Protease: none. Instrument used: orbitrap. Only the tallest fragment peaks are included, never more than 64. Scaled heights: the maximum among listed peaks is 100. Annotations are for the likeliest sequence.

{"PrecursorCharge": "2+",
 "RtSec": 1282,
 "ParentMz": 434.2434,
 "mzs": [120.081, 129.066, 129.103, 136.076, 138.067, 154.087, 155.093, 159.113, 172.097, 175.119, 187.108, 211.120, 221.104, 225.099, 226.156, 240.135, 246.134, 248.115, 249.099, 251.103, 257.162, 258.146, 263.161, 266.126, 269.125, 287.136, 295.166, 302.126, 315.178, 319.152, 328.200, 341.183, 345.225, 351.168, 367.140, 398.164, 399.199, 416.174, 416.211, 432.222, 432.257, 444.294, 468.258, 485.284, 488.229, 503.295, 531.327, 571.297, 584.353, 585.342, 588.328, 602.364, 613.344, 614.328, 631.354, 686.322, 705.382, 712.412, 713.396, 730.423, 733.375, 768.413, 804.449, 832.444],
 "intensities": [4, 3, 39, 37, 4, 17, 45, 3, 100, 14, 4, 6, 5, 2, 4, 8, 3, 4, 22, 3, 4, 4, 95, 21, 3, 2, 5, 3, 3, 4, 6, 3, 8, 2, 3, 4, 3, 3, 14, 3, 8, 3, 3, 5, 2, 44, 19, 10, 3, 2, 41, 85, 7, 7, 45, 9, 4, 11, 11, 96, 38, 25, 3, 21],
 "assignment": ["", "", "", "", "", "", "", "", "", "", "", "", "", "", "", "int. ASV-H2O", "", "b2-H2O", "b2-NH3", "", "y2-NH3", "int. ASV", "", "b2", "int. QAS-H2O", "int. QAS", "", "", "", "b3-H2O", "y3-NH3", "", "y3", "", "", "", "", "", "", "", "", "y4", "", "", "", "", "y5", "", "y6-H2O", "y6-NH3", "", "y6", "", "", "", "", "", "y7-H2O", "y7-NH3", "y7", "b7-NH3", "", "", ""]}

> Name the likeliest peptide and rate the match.
#1 HQASVARV, 0.99

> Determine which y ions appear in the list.
y3, y4, y5, y6 and y7.

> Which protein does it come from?
Tripeptidyl-peptidase 1 (TPP1, O14773), residues 253 to 260.